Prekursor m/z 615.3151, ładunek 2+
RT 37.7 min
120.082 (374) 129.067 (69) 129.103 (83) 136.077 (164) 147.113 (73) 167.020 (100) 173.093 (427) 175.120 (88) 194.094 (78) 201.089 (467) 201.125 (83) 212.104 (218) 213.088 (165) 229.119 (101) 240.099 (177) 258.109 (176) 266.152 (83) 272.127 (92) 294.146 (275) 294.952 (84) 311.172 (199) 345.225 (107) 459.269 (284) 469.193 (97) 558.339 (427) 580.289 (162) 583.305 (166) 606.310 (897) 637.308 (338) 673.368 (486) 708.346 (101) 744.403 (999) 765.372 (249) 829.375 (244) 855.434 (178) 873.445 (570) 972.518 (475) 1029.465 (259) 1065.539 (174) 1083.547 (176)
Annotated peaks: [(744.403, "y7"), (606.310, "precursor-H2O++"), (873.445, "y8"), (673.368, "y6"), (972.518, "y9"), (201.089, "int. EA"), (173.093, "int. EA-CO"), (558.339, "y5"), (459.269, "y4"), (855.434, "y8-H2O"), (240.099, "b2-H2O"), (258.109, "b2"), (345.225, "y3"), (229.119, "int. VE"), (469.193, "b4-NH3"), (175.120, "y1"), (201.125, "int. VE-CO")]
Putative IDs:
1. (ac)-QSVEADVNGLR [confident, 99%]
Modifications: acetylation on the N-terminus
Formula: C50H84N16O20
Theoretical neutral mass: 1228.6048 Da
Precursor mass error: +8.8 ppm
Cleavages seen: 8 of 10
Source protein: Keratin, type I cytoskeletal 25 (KRT25, Q7Z3Z0)
Taxon: Homo sapiens
Observed mass: 1228.616 Da

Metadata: Derived from Homo sapiens. Precursors were fragmented using HCD.